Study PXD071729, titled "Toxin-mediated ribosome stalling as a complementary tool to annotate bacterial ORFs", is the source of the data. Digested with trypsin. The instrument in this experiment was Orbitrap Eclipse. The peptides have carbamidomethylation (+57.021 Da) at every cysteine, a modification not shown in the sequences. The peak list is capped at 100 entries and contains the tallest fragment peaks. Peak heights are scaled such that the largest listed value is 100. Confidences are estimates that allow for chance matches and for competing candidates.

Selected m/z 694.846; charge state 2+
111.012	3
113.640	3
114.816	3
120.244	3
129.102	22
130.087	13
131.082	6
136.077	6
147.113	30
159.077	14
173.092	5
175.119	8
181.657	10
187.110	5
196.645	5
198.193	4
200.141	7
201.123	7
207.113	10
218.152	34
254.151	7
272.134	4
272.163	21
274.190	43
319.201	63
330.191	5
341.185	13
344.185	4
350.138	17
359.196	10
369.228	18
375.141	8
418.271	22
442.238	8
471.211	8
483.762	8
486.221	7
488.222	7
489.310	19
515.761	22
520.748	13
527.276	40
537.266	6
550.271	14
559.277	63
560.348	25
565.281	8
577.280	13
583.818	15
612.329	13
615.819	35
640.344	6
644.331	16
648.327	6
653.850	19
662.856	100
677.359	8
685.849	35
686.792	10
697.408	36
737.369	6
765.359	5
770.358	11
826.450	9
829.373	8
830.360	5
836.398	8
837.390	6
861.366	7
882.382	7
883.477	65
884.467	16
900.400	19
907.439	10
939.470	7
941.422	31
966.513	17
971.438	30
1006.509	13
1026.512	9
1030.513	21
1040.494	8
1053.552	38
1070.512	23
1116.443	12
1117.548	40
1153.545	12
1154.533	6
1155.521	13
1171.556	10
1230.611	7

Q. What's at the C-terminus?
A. K, that is, lysine.

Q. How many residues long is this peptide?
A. 14 amino acid residues.

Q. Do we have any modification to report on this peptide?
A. Yep: oxidation on M5.

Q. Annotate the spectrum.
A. y1 +K = 147.11, y2 +A = 218.15, y3 +T = 319.20, y4 +V = 418.27, y5 +A = 489.31, y6 +A = 560.35, y7 +H = 697.41, y8 +E = 826.45, y9 +G = 883.48, y9^2 = 442.24, y10 +M(ox) = 1030.51, y10^2 = 515.76, y11 +S = 1117.55, y11^2 = 559.28, y12 +L = 1230.61, y12^2 = 615.82, y13^2 +G = 644.33, b2 +TG = 159.08, b3 +L = 272.16, b4 +S = 359.20, b8 = 829.37, b9 +A = 900.40, b10 +A = 971.44, b10^2 = 486.22, b11 +V = 1070.51, b12 +T = 1171.56, y1-H2O = 129.10, y1-NH3 = 130.09, y2-H2O = 200.14, y2-NH3 = 201.12, y10-CH4SO = 966.51, y10-CH4SO^2 = 483.76, y11-CH4SO = 1053.55, y11-CH4SO^2 = 527.28, y11-H2O^2 = 550.27, y12-CH4SO^2 = 583.82, y13-CH4SO^2 = 612.33, b3-H2O = 254.15, b4-H2O = 341.19, b5-H2O = 488.22, b8-CH4SO = 765.36, b9-CH4SO = 836.40, b9-H2O = 882.38, b10-CH4SO = 907.44, b11-CH4SO = 1006.51, b12-H2O = 1153.55, b12-H2O^2 = 577.28, a2 = 131.08, precursor-CH4SO^2 = 662.86, precursor-H2O^2 = 685.85, internal TA = 173.09

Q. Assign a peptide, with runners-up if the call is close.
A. TGLSM(ox)GEHAAVTAK
Estimated confidence: 99%
Apparently also in the isolation window: AYDVGNHEDDVR (2+), giving y1 = 175.12, y2 = 274.19, b3 = 350.14, y6 = 770.36, y8 = 941.42, y9 = 1040.49, b10 = 1116.44, y10 = 1155.52